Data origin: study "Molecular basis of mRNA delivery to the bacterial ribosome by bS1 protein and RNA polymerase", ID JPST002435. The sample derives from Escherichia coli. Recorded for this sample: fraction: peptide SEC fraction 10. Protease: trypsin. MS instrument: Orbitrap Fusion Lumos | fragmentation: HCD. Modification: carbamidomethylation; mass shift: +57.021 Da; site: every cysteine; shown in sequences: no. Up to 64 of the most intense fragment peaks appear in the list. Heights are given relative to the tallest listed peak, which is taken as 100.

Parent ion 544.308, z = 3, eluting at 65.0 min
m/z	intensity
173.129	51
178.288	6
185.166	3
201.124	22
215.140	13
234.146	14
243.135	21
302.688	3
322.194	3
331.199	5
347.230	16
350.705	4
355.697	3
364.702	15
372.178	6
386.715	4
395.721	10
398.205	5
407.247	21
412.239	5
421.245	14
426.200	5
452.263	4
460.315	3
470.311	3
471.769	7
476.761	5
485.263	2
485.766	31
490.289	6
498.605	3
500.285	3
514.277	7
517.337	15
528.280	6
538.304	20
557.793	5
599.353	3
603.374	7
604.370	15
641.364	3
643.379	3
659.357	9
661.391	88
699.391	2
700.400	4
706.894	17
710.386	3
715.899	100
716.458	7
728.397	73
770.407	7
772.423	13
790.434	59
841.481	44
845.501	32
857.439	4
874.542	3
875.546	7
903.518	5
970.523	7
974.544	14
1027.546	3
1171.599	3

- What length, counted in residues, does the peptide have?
  It has 15 residues.

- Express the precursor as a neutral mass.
  1629.902 Da; that is (m/z − 1.00728) times 3.

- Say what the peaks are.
  234.146 y2, 347.230 y3, 460.315 y4, 517.337 y5, 604.370 y6, 302.688 y6^2+, 661.391 y7, 331.199 y7^2+, 790.434 y8, 395.721 y8^2+, 903.518 y9, 452.263 y9^2+, 659.357 y12^2+, 715.899 y13^2+, 201.124 b2, 470.311 b4, 599.353 b5, 728.397 b6, 364.702 b6^2+, 841.481 b7, 421.245 b7^2+, 970.523 b8, 485.766 b8^2+, 1027.546 b9, 514.277 b9^2+, 557.793 b10^2+, 1171.599 b11, 699.391 b13^2+, 643.379 y7-H2O, 322.194 y7-H2O^2+, 386.715 y8-H2O^2+, 706.894 y13-H2O^2+, 710.386 b6-H2O, 355.697 b6-H2O^2+, 412.239 b7-H2O^2+, 476.761 b8-H2O^2+, 173.129 a2, 700.400 a6, 538.304 precursor-H2O^3+, 215.140 internal EI-CO, 243.135 internal EI, 372.178 internal EEI, 528.280 internal LREE

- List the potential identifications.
    SLLREEIEGSGILSK - 99%

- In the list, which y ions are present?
  y2, y3, y4, y5, y6, y7, y8, y9, y12 and y13.

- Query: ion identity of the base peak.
  m/z 715.899: y13^2+, the last 13 residues (LREEIEGSGILSK), charge 2+.